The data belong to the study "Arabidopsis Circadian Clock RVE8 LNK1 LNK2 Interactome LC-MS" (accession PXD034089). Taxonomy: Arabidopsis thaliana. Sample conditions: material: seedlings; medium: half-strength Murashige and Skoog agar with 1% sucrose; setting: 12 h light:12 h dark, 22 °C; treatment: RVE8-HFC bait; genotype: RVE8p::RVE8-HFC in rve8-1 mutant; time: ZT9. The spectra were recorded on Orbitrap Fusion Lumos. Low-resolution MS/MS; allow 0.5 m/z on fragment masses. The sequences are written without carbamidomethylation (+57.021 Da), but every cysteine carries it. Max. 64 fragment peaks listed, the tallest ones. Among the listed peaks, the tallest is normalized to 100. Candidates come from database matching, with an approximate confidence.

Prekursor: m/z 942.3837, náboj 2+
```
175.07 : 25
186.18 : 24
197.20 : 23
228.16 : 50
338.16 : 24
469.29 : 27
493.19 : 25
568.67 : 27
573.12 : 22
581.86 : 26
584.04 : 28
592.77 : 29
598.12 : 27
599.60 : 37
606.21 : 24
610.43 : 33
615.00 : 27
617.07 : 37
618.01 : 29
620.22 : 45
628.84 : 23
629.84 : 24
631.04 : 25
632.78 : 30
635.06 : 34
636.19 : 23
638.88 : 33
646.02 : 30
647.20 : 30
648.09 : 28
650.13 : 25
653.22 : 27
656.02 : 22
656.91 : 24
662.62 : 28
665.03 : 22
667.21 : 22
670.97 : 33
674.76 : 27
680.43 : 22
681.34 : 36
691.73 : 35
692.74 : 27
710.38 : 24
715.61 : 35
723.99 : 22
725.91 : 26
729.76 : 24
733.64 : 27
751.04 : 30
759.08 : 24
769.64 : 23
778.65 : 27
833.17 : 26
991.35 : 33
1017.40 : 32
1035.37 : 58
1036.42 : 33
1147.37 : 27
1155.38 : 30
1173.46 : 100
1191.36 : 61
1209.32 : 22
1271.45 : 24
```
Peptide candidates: unidentified
Neutral mass: 1882.753 Da